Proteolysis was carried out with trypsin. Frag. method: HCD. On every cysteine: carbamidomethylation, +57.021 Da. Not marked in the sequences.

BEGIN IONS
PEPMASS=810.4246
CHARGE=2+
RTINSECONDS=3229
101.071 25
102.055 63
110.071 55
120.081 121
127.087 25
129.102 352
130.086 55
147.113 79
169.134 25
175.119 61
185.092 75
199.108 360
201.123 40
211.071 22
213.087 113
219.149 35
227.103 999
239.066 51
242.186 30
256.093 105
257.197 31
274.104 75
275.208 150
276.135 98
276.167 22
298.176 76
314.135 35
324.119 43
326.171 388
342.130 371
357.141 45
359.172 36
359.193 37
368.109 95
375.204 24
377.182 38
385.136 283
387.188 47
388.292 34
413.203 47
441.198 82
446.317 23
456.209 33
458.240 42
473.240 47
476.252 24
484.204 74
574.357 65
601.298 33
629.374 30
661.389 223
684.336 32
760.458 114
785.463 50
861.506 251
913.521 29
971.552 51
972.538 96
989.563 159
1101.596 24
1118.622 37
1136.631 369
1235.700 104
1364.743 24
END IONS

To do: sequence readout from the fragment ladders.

The 2+ precursor at m/z 810.4246 corresponds to a neutral mass of 1618.835 Da.

Start at 19.018 (water plus a proton) and follow the y series from the C-terminus:
y1 147.113: +128.095 = K
y2 275.208: +128.095 = K
y3 388.292: +113.084 = L/I
y 574.357: +186.065 = a gap that fits W, or A + D, or E + G (order open)
y 661.389: +87.032 = S
y 760.458: +99.069 = V
y 861.506: +101.048 = T
y 989.563: +128.057 = Q
y 1136.631: +147.068 = F
y 1235.700: +99.069 = V
y 1364.743: +129.043 = E
Last y ion to MH+: 255.10 = a stretch that the mass alone does not identify

b series from the N-terminal end, starting value H+ (1.007):
b 256.093: +255.086 = a stretch that the mass alone does not identify
b 385.136: +129.043 = E
b 484.204: +99.068 = V

That gives {255.086}EVFQTVS{186.065}LKK; these steps do not settle the rest. L = Leu or Ile.

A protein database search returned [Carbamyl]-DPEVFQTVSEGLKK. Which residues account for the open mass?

- [Carbamyl]-DP: calculated 255.086, observed 255.086
- EG: calculated 186.064, observed 186.065
Peptide mass: 1618.820 Da (calculated).

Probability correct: 0.99
Matched peaks:
* 101.071 = immonium Q
* 102.055 = immonium E
* 120.081 = immonium F
* 129.102 = y1-H2O
* 130.086 = y1-NH3
* 147.113 = y1
* 256.093 = b2
* 257.197 = y2-H2O
* 274.104 = int. SEG
* 275.208 = y2
* 326.171 = int. PEV
* 357.141 = a3
* 359.172 = int. FQT-H2O
* 375.204 = int. VFQ
* 377.182 = int. FQT
* 385.136 = b3
* 387.188 = int. SEGL
* 388.292 = y3
* 456.209 = a4
* 473.240 = int. PEVF
* 476.252 = int. VFQT
* 484.204 = b4
* 574.357 = y5
* 601.298 = int. PEVFQ
* 661.389 = y6
* 760.458 = y7
* 861.506 = y8
* 971.552 = y9-H2O
* 972.538 = y9-NH3
* 989.563 = y9
* 1118.622 = y10-H2O
* 1136.631 = y10
* 1235.700 = y11
* 1364.743 = y12